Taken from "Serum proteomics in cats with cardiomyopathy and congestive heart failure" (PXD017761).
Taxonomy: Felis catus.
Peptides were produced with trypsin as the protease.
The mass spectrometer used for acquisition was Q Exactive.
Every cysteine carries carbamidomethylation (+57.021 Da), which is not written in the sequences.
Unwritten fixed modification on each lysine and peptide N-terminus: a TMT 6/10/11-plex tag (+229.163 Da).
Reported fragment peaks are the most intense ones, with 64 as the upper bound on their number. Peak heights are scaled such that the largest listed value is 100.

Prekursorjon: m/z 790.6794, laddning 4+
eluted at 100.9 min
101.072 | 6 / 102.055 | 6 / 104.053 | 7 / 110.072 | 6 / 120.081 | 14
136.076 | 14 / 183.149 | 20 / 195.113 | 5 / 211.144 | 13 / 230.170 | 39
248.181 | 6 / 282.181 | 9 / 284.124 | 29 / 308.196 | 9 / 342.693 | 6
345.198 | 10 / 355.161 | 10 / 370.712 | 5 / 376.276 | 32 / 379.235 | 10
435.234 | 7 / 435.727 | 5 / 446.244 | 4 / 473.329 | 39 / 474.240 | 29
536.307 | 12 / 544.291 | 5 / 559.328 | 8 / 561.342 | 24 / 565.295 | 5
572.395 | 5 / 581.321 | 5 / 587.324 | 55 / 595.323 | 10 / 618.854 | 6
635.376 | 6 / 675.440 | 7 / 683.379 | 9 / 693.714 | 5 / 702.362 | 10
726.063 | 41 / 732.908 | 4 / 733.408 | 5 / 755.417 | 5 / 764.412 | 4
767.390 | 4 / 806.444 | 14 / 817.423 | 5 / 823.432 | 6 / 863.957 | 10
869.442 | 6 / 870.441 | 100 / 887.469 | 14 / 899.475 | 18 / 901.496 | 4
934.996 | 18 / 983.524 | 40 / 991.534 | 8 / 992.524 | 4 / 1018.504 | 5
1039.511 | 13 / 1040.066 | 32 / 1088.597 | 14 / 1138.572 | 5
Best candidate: unknown